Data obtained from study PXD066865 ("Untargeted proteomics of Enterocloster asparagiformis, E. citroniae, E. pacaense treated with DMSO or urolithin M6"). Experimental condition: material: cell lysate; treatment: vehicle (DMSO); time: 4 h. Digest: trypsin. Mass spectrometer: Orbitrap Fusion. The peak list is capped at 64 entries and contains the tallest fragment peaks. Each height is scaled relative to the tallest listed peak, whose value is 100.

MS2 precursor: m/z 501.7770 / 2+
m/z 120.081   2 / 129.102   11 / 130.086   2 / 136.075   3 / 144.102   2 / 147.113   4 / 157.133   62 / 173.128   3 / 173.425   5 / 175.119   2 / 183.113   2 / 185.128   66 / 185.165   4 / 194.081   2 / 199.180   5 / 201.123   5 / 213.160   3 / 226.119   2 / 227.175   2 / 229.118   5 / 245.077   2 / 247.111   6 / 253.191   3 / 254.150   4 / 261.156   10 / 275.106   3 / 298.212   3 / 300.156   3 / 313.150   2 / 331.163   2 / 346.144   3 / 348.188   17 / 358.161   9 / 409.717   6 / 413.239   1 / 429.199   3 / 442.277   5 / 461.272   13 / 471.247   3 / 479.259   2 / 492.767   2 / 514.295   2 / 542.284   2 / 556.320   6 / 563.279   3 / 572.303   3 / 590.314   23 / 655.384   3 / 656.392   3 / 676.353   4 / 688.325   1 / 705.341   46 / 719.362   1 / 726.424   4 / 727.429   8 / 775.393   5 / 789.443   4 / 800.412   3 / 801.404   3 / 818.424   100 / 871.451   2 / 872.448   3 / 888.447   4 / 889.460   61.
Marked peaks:
* 147.113 = y1+
* 261.156 = y2+
* 348.188 = y3+
* 461.272 = y4+
* 590.314 = y5+
* 705.341 = y6+
* 818.424 = y7+
* 409.717 = y7++
* 889.460 = y8+
* 185.128 = b2+
* 298.212 = b3+
* 413.239 = b4+
* 542.284 = b5+
* 129.102 = y1-H2O+
* 130.086 = y1-NH3+
* 331.163 = y3-NH3+
* 572.303 = y5-H2O+
* 800.412 = y7-H2O+
* 801.404 = y7-NH3+
* 871.451 = y8-H2O+
* 157.133 = a2+
* 492.767 = precursor-H2O++
* 173.128 = LS-CO internal
* 183.113 = LS-H2O internal
* 201.123 = LS internal
* 229.118 = LD internal
* 245.077 = DE internal
* 300.156 = ALD internal
* 358.161 = LDE internal
* 429.199 = ALDE internal
* 471.247 = LDEL internal
Leading candidate: IALDELSNK - secure
Mods: none; Monoisotopic mass: 1001.5393 Da; Share of listed intensity explained: 81%; Backbone bonds with an ion: 8 of 8; Protein: Phosphoenolpyruvate carboxykinase (ATP) (pckA, C0D045); Location: 101-109; Neutral mass: 1001.539 Da; Residues the ladder does not order: none